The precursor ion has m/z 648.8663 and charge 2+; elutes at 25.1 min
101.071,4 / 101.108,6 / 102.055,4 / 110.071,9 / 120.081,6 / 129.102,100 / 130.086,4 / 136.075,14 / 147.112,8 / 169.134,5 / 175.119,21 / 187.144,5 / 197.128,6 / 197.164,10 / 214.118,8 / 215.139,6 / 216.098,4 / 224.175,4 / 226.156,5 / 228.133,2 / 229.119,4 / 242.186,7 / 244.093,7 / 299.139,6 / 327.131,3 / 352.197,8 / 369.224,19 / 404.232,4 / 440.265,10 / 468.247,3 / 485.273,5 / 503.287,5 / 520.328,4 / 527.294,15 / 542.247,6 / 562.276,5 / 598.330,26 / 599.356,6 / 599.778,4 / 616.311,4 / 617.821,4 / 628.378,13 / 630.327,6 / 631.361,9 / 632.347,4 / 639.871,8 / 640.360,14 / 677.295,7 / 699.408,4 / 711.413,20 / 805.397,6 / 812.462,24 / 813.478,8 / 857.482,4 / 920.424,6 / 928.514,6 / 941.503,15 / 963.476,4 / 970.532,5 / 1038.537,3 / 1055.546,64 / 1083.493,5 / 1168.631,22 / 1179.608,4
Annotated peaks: {"y1 +R": 175.119, "y3 +PP": 369.224, "y4 +A": 440.265, "y5 +S": 527.294, "y6 +A": 598.330, "y7 +L": 711.413, "y8 +T": 812.462, "y9 +E": 941.503, "y10 +N": 1055.546, "y11 +I": 1168.631, "b2 +KI": 242.186, "b4 +NE": 485.273, "b6 +TL": 699.408, "b8 +AS": 857.482, "b9 +A": 928.514, "y3-NH3": 352.197, "b2-H2O": 224.175, "b4-NH3": 468.247, "a1": 101.108, "precursor-NH3++": 640.360, "int TL-CO": 187.144, "int TL-H2O": 197.128, "int TL": 215.139, "int NE-CO": 216.098, "int IN": 228.133, "int NE": 244.093, "imm. E": 102.055}
Likeliest peptide: KINETLASAPPR
Estimated confidence: almost certain
Modified residues: none | Elemental formula: C56H97N17O18 | Explained intensity: 51% | Order taken from the database: none

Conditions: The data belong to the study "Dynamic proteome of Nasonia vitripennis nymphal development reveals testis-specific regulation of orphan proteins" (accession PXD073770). Organism of origin: Nasonia vitripennis. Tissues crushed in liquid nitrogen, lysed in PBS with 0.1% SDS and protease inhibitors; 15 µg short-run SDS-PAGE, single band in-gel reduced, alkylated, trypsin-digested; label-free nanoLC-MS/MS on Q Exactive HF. The digestion used trypsin. MS instrument: Q Exactive HF.